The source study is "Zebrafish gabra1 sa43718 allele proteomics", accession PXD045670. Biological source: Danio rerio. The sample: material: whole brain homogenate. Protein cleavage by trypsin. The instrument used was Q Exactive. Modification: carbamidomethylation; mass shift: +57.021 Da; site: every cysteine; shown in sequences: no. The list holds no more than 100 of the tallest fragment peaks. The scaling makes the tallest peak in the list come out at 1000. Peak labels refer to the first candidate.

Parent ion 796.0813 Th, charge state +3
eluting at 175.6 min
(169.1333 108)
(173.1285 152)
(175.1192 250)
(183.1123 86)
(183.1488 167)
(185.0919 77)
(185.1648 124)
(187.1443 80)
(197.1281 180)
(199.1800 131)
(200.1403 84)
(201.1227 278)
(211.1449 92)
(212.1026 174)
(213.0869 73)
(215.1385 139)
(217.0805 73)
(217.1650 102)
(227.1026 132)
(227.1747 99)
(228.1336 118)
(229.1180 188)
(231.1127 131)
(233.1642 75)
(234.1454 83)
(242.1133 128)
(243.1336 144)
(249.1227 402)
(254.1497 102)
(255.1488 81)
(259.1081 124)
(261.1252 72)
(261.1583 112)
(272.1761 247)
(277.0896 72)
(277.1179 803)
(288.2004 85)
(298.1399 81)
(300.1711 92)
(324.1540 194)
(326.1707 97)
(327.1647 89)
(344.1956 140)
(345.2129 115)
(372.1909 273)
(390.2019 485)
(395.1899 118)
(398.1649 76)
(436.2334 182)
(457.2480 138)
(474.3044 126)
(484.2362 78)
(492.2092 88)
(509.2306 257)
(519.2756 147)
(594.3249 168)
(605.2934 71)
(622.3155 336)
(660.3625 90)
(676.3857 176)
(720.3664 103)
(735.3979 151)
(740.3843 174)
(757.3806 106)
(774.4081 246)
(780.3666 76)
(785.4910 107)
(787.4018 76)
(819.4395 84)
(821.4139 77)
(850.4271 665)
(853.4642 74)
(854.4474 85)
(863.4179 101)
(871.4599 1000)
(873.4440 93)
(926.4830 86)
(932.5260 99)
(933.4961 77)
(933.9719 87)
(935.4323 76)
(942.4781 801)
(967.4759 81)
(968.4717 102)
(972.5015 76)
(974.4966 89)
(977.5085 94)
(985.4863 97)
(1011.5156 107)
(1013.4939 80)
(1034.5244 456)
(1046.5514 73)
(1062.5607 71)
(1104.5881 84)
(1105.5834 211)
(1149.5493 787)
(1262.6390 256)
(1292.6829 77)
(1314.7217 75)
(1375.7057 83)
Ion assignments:
175.1192	y1 +R
474.3044	y4 +LSV
660.3625	y6 +GE
774.4081	y7 +N
871.4599	y8 +P
436.2334	y8(2+)
1034.5244	y9 +Y
1149.5493	y10 +D
1262.6390	y11 +I
1375.7057	y12 +L
942.4781	y17(2+)
277.1179	b2 +EF
390.2019	b3 +L
1011.5156	b9
344.1956	y3-NH3
757.3806	y7-NH3
853.4642	y8-H2O
854.4474	y8-NH3
933.9719	y17-NH3(2+)
1046.5514	y19-H2O(2+)
259.1081	b2-H2O
372.1909	b3-H2O
249.1227	a2
173.1285	internal LS-CO
183.1123	internal LS-H2O
183.1488	internal IP-CO
199.1800	internal LI-CO
200.1403	internal NL-CO
201.1227	internal LS
211.1449	internal IP
212.1026	internal PN
215.1385	internal EL-CO
227.1026	internal PE
227.1747	internal LI
228.1336	internal NL
229.1180	internal ID
233.1642	internal FL-CO
243.1336	internal EL
261.1252	internal YP
261.1583	internal FL
298.1399	internal PEA
324.1540	internal PPE
395.1899	internal PPEA
398.1649	internal PNGE
509.2306	internal PPEAN
622.3155	internal PPEANL
Potential peptides:
1) EFLIPPEANLIDYPNGELSVR | near certain, 99%
PTMs: none
Calculated monoisotopic mass: 2385.2216 Da
Mass error: +0.2 ppm
Matched intensity: 63%
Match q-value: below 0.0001
Order taken from the database: E1-F2, P5-N9, G16-E17, L18-V20